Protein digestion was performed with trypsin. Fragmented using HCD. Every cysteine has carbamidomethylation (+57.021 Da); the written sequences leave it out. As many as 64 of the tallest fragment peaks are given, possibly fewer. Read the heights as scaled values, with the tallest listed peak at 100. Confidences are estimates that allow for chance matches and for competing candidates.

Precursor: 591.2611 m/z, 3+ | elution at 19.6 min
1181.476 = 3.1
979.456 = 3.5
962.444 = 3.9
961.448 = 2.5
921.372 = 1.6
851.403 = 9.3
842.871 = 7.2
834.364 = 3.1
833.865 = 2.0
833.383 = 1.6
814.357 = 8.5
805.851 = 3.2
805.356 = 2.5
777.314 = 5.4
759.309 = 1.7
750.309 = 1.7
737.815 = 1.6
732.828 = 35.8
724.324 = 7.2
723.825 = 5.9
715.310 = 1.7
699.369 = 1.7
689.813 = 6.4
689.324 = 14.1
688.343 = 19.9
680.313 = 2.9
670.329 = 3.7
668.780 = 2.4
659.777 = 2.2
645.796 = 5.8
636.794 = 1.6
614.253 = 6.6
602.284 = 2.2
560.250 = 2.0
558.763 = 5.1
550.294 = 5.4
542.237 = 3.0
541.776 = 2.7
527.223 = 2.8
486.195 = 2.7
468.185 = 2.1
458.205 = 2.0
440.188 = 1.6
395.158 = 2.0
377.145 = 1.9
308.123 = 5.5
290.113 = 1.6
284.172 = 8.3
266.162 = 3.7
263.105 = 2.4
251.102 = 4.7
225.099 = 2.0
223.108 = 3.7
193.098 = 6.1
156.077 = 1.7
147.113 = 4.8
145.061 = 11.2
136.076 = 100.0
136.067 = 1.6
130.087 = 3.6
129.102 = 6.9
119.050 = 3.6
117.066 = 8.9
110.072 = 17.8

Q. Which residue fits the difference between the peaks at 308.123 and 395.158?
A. Gap: 87.035 | Match: serine (S) | Residue mass: 87.032

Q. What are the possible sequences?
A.
1) SGYSSSSHQYPSGYHK | firm, 99%

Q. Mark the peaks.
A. 147.11 y1, 284.17 y2, 688.34 y6, 851.40 y7, 979.46 y8, 558.76 y9++, 602.28 y10++, 645.80 y11++, 732.83 y13++, 814.36 y14++, 842.87 y15++, 145.06 b2, 308.12 b3, 395.16 b4, 921.37 b9, 1181.48 b11, 129.10 y1-H2O, 130.09 y1-NH3, 266.16 y2-H2O, 670.33 y6-H2O, 833.38 y7-H2O, 961.45 y8-H2O, 962.44 y8-NH3, 636.79 y11-H2O++, 680.31 y12-H2O++, 723.83 y13-H2O++, 724.32 y13-NH3++, 805.36 y14-H2O++, 805.85 y14-NH3++, 833.87 y15-H2O++, 290.11 b3-H2O, 377.15 b4-H2O, 117.07 a2, 223.11 internal-YS-CO, 225.10 internal-SH, 251.10 internal-YS, 440.19 internal-SSHQ, 542.24 internal-PSGYH, 110.07 imm H, 136.08 imm Y, 834.36 y15-H2O++ M+1

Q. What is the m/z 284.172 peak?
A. The peak at m/z 284.172 is y2: the last 2 residues (HK), charge 1+.

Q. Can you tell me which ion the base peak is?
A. m/z 136.076 is due to imm Y, that is, the immonium ion of tyrosine.

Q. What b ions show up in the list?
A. b2, b3, b4, b9 and b11.